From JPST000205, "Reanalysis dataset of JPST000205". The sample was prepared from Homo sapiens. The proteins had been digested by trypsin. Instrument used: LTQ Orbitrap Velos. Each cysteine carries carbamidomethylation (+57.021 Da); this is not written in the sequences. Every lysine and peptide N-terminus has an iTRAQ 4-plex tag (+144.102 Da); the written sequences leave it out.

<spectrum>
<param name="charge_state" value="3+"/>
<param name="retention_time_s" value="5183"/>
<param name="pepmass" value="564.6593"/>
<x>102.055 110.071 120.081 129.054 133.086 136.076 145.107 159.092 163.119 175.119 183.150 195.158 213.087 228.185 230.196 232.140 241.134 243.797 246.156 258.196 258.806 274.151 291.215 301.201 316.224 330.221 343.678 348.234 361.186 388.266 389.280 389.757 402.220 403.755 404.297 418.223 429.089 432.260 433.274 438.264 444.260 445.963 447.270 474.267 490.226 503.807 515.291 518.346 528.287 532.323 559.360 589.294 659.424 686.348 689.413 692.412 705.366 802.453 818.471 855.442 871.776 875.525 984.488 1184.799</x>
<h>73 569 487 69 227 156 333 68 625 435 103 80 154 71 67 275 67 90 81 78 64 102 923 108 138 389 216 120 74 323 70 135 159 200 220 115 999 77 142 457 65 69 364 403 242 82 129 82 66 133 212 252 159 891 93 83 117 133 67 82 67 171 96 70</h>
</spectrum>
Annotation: {"175.119": "y1", "232.140": "y2", "361.186": "y3", "474.267": "y4", "589.294": "y5", "686.348": "y6", "343.678": "y6++", "330.221": "b3++", "403.755": "b4++", "447.270": "b5++", "503.807": "b6++", "875.525": "b5-H2O", "438.264": "b5-H2O++", "102.055": "E immonium", "120.081": "F immonium"}
Likeliest peptide: KIEFSLPDLEGR [0.99]
Modified residues: only the fixed ones; Elemental formula: C71[13C]6H126N18[15N]2O22; Monoisotopic mass: 1690.9498 Da; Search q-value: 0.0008; Protein: 26S proteasome regulatory subunit 7 (PSMC2, P35998); Residues: 340-351; Species: Homo sapiens; Measured neutral mass: 1690.956 Da; Order taken from the database: K1-E3